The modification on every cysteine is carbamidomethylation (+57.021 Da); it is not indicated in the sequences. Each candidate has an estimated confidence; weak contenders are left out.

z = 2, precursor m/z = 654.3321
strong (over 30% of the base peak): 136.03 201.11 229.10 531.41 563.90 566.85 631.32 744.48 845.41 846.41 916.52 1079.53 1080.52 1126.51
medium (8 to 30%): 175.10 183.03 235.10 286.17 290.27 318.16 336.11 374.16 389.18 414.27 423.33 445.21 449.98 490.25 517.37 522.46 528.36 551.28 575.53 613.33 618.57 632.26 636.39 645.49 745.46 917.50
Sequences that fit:
1. EVYATLNQVDR, probability 99%
Mods: none
Elemental formula: C56H90N16O20
Share of listed intensity explained: 70%
Backbone bonds with an ion: 9 of 10
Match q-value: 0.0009
Measured neutral mass: 1306.650 Da
Peak identities: 175.10 = y1, 290.27 = y2, 389.18 = y3, 517.37 = y4, 631.32 = y5, 744.48 = y6, 845.41 = y7, 423.33 = y7 2+, 916.52 = y8, 1079.53 = y9, 229.10 = b2, 613.33 = y5-H2O, 414.27 = y7-H2O 2+, 374.16 = b3-H2O, 445.21 = b4-H2O, 201.11 = a2, 645.49 = precursor-H2O 2+, 136.03 = imm Y, 632.26 = y5 iso1, 745.46 = y6 iso1, 846.41 = y7 iso1, 917.50 = y8 iso1, 1080.52 = y9 iso1

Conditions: Digestion: trypsin. The measurements used Orbitrap Fusion as the mass spectrometer and HCD for fragmentation. Expect fragment mass errors of up to 0.5 m/z.